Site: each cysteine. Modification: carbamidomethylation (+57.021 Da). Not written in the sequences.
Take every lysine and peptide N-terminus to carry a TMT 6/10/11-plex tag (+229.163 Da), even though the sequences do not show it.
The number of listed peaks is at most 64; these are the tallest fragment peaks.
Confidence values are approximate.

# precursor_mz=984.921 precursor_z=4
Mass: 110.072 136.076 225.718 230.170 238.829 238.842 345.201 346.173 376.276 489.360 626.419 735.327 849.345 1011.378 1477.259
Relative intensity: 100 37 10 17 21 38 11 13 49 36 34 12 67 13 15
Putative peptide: EMEDDPAGHHNEYEGIPMAEEY[Phospho]DY[Phospho]VHLK
Assignment confidence: less likely
Close rivals: EMEDDPAGHHNEY[Phospho]EGIPMAEEYDY[Phospho]VHLK (less likely); EMEDDPAGHHNEY[Phospho]EGIPMAEEY[Phospho]DYVHLK (less likely)
These differ only in where the modification sits.
Assignments, taking the likeliest candidate:
* 110.072 = imm(H)
* 136.076 = imm(Y)
* 230.170 = tag ion
* 376.276 = y1
* 489.360 = y2
* 626.419 = y3
* 849.345 = b5

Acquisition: Sample origin: Homo sapiens. Conditions of this sample: material: epithelial cells; health: HER2-positive breast cancer; extract: phosphotyrosine immunoprecipitation and IMAC phosphopeptide enrichment. Proteins were proteolysed with trypsin. Fragmentation: HCD; instrument: Q Exactive.